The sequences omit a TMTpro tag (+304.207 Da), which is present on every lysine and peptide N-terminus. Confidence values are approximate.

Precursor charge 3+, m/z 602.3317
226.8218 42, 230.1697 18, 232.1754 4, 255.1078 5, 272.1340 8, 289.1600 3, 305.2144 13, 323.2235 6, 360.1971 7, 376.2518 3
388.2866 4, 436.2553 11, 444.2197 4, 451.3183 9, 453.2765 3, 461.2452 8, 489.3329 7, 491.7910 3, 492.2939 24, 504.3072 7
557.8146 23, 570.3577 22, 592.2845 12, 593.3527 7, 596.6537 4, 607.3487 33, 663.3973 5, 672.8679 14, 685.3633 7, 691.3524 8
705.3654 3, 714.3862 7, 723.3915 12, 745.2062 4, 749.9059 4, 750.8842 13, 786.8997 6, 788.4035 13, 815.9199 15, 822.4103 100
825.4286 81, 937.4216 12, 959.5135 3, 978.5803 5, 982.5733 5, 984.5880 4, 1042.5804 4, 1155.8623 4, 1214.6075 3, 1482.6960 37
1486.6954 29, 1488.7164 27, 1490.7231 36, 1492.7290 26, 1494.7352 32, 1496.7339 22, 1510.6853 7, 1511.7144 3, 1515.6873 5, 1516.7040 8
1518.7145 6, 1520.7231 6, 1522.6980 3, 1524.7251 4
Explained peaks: 272.1340 y2-NH3; 289.1600 y2; 305.2144 tag ion; 360.1971 y3; 436.2553 b1; 444.2197 y4-NH3; 461.2452 y4; 492.2939 b3++; 557.8146 b4++; 592.2845 y5; 596.6537 precursor-NH3+++; 607.3487 b5++; 672.8679 b6++; 685.3633 y9++; 691.3524 y6; 714.3862 b7-H2O++; 723.3915 b7++; 749.9059 b8-H2O++; 937.4216 y8
Leading candidate: MKDMVMTANR (confident, 99%)
Molecular formula: C63[13C]14H135N17[15N]4O21S3 | Mass error: +4.3 ppm | Cleavages seen: 8 of 9 | Protein match: Uncharacterized protein (Bd1584, Q6MMP2) | Position in protein: 176-185 | Residues the ladder does not order: N9-R10

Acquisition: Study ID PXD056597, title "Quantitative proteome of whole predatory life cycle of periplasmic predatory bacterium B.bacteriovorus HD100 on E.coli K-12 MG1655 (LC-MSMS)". Species sampled: Bdellovibrio bacteriovorus HD100. Sample conditions: strain: HD100 and K-12 MG1655; material: cell pellet; genotype: wild type; medium: Ca/HEPES buffer. Proteins were subjected to digestion with trypsin. What were the spectra measured on? Orbitrap Fusion Lumos.